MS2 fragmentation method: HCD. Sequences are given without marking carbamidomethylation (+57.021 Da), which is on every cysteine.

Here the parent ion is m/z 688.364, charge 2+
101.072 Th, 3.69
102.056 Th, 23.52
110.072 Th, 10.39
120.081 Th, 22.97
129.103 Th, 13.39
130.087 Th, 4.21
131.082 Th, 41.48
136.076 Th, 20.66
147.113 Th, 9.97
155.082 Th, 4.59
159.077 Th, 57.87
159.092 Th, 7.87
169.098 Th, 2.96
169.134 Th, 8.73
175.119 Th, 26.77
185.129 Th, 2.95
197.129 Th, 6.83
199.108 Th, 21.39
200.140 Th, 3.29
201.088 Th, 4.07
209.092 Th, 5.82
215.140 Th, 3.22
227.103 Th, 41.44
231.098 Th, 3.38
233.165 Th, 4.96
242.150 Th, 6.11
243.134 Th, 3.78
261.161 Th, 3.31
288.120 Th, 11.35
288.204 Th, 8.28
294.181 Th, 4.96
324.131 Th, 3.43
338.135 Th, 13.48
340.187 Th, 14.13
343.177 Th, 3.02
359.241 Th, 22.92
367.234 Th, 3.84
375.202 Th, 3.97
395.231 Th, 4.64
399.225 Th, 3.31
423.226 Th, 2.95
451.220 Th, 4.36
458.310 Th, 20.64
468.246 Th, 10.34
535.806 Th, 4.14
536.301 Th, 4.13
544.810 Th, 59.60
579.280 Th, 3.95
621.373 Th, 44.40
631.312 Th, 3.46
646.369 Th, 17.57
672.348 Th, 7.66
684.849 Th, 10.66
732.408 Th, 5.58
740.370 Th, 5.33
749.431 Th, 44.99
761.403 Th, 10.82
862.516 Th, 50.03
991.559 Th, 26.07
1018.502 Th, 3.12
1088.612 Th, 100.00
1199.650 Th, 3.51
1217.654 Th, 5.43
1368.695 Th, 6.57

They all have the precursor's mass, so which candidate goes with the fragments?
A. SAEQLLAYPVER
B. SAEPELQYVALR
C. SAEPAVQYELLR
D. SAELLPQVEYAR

B

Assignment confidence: 99%
Assignments:
- Imm-Q, 101.07
- Imm-E, 102.06
- a_2, 131.08
- Imm-Y, 136.08
- b_2, 159.08
- y_1, 175.12
- AL internal, 185.13
- EP-CO internal, 199.11
- AE internal, 201.09
- EP-H2O internal, 209.09
- EL-CO internal, 215.14
- EP internal, 227.10
- LQ internal, 242.15
- EL internal, 243.13
- b_3, 288.12
- y_2, 288.20
- PEL internal, 340.19
- y_3, 359.24
- y_4, 458.31
- PELQ internal, 468.25
- y_9-H2O^2, 535.81
- y_9-NH3^2, 536.30
- y_9^2, 544.81
- y_5, 621.37
- PELQY internal, 631.31
- y_6-NH3, 732.41
- y_6, 749.43
- y_7, 862.52
- y_8, 991.56
- y_9, 1088.61
- y_10-H2O, 1199.65
- y_10, 1217.65